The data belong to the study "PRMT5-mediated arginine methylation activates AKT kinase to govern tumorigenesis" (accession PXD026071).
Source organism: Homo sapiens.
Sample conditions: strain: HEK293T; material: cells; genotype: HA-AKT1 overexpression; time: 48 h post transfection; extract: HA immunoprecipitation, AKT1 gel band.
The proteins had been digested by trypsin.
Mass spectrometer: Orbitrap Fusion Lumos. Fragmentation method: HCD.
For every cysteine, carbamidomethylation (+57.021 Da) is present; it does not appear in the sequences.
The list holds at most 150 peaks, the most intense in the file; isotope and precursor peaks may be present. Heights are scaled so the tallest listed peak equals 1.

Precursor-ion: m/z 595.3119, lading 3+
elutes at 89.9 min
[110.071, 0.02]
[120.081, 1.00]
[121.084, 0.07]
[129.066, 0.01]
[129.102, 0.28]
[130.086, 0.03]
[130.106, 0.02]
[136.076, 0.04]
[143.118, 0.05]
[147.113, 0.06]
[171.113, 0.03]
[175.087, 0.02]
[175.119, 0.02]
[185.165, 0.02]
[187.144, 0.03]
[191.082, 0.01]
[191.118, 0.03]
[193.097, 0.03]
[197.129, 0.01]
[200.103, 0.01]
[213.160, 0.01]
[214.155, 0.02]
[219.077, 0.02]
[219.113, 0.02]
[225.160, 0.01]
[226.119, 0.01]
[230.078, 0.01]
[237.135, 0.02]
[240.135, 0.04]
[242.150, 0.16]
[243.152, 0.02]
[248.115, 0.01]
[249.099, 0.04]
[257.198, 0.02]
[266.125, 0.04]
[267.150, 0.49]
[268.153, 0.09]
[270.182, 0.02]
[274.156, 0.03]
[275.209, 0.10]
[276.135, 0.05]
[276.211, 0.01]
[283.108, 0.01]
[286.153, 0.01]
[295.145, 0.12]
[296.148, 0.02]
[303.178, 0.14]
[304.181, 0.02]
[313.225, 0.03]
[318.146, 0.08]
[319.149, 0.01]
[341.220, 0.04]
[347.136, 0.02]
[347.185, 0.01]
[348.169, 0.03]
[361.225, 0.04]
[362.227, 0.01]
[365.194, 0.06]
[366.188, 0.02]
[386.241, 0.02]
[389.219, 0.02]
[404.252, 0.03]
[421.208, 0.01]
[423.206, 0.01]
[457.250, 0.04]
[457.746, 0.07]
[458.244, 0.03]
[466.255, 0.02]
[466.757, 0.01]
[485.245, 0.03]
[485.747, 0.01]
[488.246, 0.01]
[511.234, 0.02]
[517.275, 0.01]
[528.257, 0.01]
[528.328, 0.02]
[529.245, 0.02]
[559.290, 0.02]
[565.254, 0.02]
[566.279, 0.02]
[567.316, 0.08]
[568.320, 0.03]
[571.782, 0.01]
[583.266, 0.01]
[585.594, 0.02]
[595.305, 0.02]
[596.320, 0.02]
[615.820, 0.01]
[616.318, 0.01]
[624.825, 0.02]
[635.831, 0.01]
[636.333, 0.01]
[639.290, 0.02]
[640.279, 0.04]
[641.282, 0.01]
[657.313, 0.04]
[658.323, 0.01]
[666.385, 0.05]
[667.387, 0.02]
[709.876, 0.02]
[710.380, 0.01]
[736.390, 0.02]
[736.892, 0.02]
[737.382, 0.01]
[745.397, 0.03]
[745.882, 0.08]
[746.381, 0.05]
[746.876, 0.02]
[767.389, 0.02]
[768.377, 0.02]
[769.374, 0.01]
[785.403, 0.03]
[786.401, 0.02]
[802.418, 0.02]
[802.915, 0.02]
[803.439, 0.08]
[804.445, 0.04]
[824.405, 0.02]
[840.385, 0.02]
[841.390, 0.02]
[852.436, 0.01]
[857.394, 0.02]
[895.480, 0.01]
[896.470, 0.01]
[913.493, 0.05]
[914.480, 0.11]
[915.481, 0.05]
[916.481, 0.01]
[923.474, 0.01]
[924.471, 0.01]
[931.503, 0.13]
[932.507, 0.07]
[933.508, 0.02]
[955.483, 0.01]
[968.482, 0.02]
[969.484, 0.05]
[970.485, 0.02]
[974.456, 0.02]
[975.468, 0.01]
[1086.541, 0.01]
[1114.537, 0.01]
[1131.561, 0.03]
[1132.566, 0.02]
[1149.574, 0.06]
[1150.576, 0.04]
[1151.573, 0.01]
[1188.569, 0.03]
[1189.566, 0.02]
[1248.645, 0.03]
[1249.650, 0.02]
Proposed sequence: FFAGIVW[Dioxidation]QHVYEKK (good)
Mods: dioxidation on W7; Theoretical neutral mass: 1782.9093 Da; Explained intensity: 74%; Backbone bonds with an ion: 12 of 13; From protein: RAC-alpha serine/threonine-protein kinase (AKT1, P31749); Taxon: Homo sapiens
Explained peaks:
  147.113 y1
  275.209 y2
  404.252 y3
  567.316 y4
  666.385 y5
  803.439 y6
  931.503 y7
  466.255 y7++
  1149.574 y8
  1248.645 y9
  624.825 y9++
  709.876 y11++
  745.397 y12++
  295.145 b2
  423.206 b4
  129.102 y1-H2O
  130.086 y1-NH3
  257.198 y2-H2O
  386.241 y3-H2O
  913.493 y7-H2O
  914.480 y7-NH3
  457.250 y7-H2O++
  457.746 y7-NH3++
  1131.561 y8-H2O
  566.279 y8-H2O++
  615.820 y9-H2O++
  736.390 y12-H2O++
  348.169 b3-H2O
  267.150 a2
  129.066 internal AG
  143.118 internal GI-CO
  171.113 internal GI
  185.165 internal IV-CO
  191.118 internal FA-CO
  213.160 internal IV
  219.113 internal FA
  237.135 internal HV
  242.150 internal AGI
  266.125 internal QH
  270.182 internal GIV
  276.135 internal FAG
  318.146 internal VW[Dioxidation]
  341.220 internal AGIV
  347.136 internal W[Dioxidation]Q
  365.194 internal QHV
  389.219 internal FAGI
  421.208 internal YEK
  528.257 internal QHVY
  529.245 internal HVYE
  559.290 internal IVW[Dioxidation]Q
  583.266 internal VW[Dioxidation]QH
  110.071 immonium H
  120.081 immonium F
  136.076 immonium Y
  121.084 immonium F iso1
  130.106 y1-H2O iso1
  243.152 internal AGI iso1
  268.153 a2 iso1
  276.211 y2 iso1
  296.148 b2 iso1
  319.149 internal VW[Dioxidation] iso1
  458.244 y7-NH3++ iso1
  466.757 y7++ iso1
  568.320 y4 iso1
  616.318 y9-H2O++ iso1
  667.387 y5 iso1
  710.380 y11++ iso1
  736.892 y12-H2O++ iso1
  804.445 y6 iso1
  915.481 y7-NH3 iso1
  916.481 y7-NH3 iso2
  932.507 y7 iso1
  933.508 y7 iso2
  1132.566 y8-H2O iso1
  1150.576 y8 iso1
  1151.573 y8 iso2
  1249.650 y9 iso1